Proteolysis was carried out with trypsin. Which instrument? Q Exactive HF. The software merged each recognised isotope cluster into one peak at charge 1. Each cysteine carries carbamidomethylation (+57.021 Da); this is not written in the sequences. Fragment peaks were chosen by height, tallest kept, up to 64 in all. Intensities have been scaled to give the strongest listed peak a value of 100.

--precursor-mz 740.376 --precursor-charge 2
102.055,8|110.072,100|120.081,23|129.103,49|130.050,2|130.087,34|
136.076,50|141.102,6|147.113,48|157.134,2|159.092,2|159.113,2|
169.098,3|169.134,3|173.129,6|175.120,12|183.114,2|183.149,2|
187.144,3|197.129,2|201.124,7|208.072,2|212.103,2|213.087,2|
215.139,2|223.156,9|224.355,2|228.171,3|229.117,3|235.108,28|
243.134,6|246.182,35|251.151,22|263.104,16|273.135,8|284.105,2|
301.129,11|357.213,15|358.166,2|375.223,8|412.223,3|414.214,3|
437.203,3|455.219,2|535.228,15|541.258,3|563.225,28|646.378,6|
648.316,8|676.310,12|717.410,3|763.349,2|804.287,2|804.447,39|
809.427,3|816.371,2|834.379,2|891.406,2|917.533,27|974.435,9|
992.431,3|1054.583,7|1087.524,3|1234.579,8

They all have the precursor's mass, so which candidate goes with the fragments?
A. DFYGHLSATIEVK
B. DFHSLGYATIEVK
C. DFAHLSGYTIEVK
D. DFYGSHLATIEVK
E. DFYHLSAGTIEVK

E
The matched b and y ions number 8 for A, 7 for B, 8 for C, 8 for D and 15 for E.

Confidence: almost certain, 99%
Peak assignments: 147.11 (y1), 246.18 (y2), 375.22 (y3), 646.38 (y6), 717.41 (y7), 804.45 (y8), 917.53 (y9), 1054.58 (y10), 263.10 (b2), 563.23 (b4), 676.31 (b5), 763.35 (b6), 834.38 (b7), 891.41 (b8), 1234.58 (b11), 129.10 (y1-H2O), 130.09 (y1-NH3), 228.17 (y2-H2O), 357.21 (y3-H2O), 816.37 (b7-H2O), 437.20 (b8-H2O++), 974.44 (b9-H2O), 1087.52 (b10-H2O), 235.11 (a2), 535.23 (a4), 648.32 (a5), 173.13 (int LS-CO), 183.11 (int LS-H2O), 187.14 (int TI-CO), 197.13 (int TI-H2O), 201.12 (int LS), 215.14 (int TI), 223.16 (int HL-CO), 229.12 (int EV), 243.13 (int IE), 251.15 (int HL), 273.14 (int YH-CO), 301.13 (int YH), 414.21 (int YHL), 102.06 (immonium E), 110.07 (immonium H), 120.08 (immonium F), 136.08 (immonium Y)